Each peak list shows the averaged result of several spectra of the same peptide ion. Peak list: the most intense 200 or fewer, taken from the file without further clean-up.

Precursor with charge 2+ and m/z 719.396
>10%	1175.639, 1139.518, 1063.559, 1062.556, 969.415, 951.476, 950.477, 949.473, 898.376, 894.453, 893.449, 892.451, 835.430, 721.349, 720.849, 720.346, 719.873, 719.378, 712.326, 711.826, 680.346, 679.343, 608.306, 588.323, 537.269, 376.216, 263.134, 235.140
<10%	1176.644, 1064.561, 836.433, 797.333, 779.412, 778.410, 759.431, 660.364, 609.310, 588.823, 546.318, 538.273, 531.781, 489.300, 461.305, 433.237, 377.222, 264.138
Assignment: YVILGGGVAAGYAAR, probability 0.99
PTMs: none
Interpreted peaks: [(949.473, "y11"), (950.477, "y11 iso1"), (1062.556, "y12"), (263.134, "b2"), (679.343, "y7"), (892.451, "y10"), (376.216, "b3"), (1063.559, "y12 iso1"), (893.449, "y10 iso1"), (235.140, "a2"), (951.476, "y11 iso2"), (1175.639, "y13"), (719.378, "precursor++"), (608.306, "y6"), (835.430, "y9"), (680.346, "y7 iso1"), (588.323, "y13++"), (719.873, "precursor++ iso1"), (537.269, "y5"), (894.453, "y10 iso2"), (1176.644, "y13 iso1"), (1064.561, "y12 iso2"), (264.138, "b2 iso1"), (489.300, "b4"), (778.410, "y8"), (588.823, "y13++ iso1"), (377.222, "b3 iso1"), (531.781, "y12++"), (836.433, "y9 iso1"), (538.273, "y5 iso1"), (609.310, "y6 iso1"), (660.364, "b7"), (461.305, "a4"), (779.412, "y8 iso1"), (546.318, "b5"), (759.431, "b8")]

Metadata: Sample source (organism): Zea mays. Fragmentation by CID.